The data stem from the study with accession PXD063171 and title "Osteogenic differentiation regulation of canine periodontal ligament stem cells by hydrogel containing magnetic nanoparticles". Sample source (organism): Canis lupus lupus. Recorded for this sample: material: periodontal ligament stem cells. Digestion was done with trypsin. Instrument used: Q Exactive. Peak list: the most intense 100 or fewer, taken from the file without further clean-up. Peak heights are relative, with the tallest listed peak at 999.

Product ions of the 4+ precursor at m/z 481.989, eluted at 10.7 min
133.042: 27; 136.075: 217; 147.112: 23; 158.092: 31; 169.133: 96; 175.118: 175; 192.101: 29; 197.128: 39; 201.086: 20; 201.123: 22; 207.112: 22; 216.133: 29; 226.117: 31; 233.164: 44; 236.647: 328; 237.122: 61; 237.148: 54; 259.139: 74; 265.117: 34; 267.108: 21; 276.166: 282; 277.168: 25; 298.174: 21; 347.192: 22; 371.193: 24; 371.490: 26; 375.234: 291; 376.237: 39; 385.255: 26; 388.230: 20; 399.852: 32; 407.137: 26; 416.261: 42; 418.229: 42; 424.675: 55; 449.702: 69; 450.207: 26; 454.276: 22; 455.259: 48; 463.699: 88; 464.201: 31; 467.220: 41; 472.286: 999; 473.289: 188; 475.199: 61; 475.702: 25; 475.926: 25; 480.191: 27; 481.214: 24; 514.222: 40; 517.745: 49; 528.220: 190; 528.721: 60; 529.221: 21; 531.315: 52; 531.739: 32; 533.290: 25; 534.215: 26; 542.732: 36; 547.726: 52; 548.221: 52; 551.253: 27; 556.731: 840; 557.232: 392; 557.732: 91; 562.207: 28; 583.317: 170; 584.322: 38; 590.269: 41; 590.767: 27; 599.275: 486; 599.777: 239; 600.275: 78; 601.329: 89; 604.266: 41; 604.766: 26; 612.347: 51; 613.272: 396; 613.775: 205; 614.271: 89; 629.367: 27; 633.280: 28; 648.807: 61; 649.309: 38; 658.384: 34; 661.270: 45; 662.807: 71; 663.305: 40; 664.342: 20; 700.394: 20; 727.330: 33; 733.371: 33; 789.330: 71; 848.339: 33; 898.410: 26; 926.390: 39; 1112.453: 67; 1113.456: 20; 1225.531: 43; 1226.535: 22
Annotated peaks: 175.118 y1 +R, 276.166 y2 +T, 375.234 y3 +V, 472.286 y4 +P, 236.647 y4 2+, 601.329 y5 +E, 700.394 y6 +V, 265.117 b2 +YT, 562.207 b4 +C(+57.02)H, 661.270 b5 +V, 789.330 b6 +Q, 926.390 b7 +H, 463.699 b7 2+, 528.220 b8 2+ +E, 1112.453 b9 +G, 556.731 b9 2+, 371.490 b9 3+, 1225.531 b10 +L, 613.272 b10 2+, 662.807 b11 2+ +V, 727.330 b12 2+ +E, 158.092 y1-NH3, 259.139 y2-NH3, 454.276 y4-H2O, 455.259 y4-NH3, 583.317 y5-H2O, 407.137 b3-H2O, 547.726 b9-H2O 2+, 548.221 b9-NH3 2+, 604.266 b10-H2O 2+, 237.122 a2, 534.215 a4, 633.280 a5, 169.133 internal PV-CO, 197.128 internal PV, 201.123 internal VT, 267.108 internal HE, 298.174 internal PVT, 133.042 Imm-C(cam), 136.075 Imm-Y, 237.148 y4 2+ 13C, 277.168 y2 13C, 376.237 y3 13C, 464.201 b7 2+ 13C, 473.289 y4 13C, 528.721 b8 2+ 13C, 529.221 b8 2+ 13C2, 557.232 b9 2+ 13C, 557.732 b9 2+ 13C2, 584.322 y5-H2O 13C, 604.766 b10-H2O 2+ 13C, 613.775 b10 2+ 13C, 614.271 b10 2+ 13C2, 663.305 b11 2+ 13C, 1113.456 b9 13C, 1226.535 b10 13C
Best candidate: YTC(+57.02)HVQHEGLVEPVTR - firm, 99%
Elemental formula: C83H129N25O26S | Backbone bonds with an ion: 13 of 15 | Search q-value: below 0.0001 | Order not shown by the fragments: Y1-T2, C3-H4